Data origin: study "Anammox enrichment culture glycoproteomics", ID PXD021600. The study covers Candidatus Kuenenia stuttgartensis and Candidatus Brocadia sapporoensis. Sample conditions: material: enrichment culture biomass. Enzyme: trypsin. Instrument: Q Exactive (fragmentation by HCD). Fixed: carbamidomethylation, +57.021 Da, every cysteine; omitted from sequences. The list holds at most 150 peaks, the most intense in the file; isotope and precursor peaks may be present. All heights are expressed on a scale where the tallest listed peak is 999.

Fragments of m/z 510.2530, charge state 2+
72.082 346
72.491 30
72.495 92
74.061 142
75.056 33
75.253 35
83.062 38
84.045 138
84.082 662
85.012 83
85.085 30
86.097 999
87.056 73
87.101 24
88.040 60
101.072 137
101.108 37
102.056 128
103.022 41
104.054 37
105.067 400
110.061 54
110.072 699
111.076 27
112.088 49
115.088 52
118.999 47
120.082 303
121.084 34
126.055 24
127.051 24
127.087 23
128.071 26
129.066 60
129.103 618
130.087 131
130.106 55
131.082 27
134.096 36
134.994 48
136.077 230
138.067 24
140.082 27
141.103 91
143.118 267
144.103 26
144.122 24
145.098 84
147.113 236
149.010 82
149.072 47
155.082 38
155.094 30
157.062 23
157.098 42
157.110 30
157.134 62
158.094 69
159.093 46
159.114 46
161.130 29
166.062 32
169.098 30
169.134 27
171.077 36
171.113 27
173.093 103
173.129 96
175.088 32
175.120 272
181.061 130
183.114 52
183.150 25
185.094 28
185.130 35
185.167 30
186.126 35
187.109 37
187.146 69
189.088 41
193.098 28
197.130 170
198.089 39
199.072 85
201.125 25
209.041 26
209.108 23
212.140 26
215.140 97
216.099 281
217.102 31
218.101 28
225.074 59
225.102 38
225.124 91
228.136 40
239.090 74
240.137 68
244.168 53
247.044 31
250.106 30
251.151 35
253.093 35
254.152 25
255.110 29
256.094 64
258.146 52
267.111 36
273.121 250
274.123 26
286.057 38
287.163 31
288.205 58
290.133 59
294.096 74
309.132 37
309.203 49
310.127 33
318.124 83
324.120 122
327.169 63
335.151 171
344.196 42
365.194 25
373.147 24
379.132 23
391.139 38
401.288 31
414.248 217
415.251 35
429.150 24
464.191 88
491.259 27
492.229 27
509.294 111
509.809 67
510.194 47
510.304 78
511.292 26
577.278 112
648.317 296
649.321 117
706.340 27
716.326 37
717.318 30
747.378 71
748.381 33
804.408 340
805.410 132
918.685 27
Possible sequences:
1. SQGVAIECR (99%)
Formula: C40H70N14O15S
Precursor error: +4.8 ppm
Intensity explained: 33%
Source protein: Biotin carboxylase (accC, Q1Q0S1)
Location: 330-338
Observed mass: 1018.491 Da
Order taken from the database: S1-Q2
Peak labels:
86.097 → immonium L/I
72.082 → immonium V
804.408 → y7
648.317 → y5
216.099 → b2
175.120 → y1
273.121 → b3
335.151 → y2
84.045 → immonium E-H2O
101.072 → immonium Q
805.410 → y7 13C
102.056 → immonium E
649.321 → y5 13C
577.278 → y4
464.191 → y3
199.072 → b2-NH3
318.124 → y2-NH3
747.378 → y6
158.094 → y1-NH3
256.094 → b3-NH3
112.088 → immonium R-NH3
228.136 → GVA internal
198.089 → b2-H2O
748.381 → y6 13C
217.102 → b2 13C
157.110 → y1-H2O
255.110 → b3-H2O
274.123 → b3 13C
365.194 → y6-H2O(2+)
87.101 → immonium L/I 13C